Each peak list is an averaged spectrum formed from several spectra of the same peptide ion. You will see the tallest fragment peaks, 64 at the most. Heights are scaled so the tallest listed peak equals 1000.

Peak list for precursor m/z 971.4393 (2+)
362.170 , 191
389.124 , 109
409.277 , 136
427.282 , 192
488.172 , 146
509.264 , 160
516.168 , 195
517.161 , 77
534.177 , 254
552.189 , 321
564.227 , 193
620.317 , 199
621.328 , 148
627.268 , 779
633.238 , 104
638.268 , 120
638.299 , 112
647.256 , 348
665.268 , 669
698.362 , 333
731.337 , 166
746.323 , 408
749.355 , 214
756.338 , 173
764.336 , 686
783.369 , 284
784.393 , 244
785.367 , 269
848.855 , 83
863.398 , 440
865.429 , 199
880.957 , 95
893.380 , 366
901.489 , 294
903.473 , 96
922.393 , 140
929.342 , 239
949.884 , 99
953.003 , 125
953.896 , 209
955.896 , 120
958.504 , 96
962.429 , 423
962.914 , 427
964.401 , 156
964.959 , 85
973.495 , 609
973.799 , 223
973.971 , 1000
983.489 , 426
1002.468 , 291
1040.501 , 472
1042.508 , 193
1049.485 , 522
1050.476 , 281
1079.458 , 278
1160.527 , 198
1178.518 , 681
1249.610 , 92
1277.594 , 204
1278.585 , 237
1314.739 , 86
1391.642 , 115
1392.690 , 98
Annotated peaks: 620.317 -> y6, 749.355 -> y7 +E, 863.398 -> y8 +N, 1049.485 -> y9 +W, 1178.518 -> y10 +E, 1277.594 -> y11 +V, 389.124 -> b4, 552.189 -> b5 +Y, 665.268 -> b6 +L, 764.336 -> b7 +V, 893.380 -> b8 +E, 1079.458 -> b9 +W, 731.337 -> y7-H2O, 1160.527 -> y10-H2O, 534.177 -> b5-H2O, 647.256 -> b6-H2O, 746.323 -> b7-H2O, 962.429 -> parent-H2O++, 962.914 -> parent-NH3++, 621.328 -> y6 13C, 1050.476 -> y9 13C, 1278.585 -> y11 13C
Putative peptide: EGDSYLVEWNESEGSIK
Conf.: very strong, 99%
Lower-ranked matches: -
Modifications: none; Theoretical neutral mass: 1940.8640 Da; Bond coverage: 8 of 16

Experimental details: Species of origin: Zea mays. How were the ions fragmented? By CID.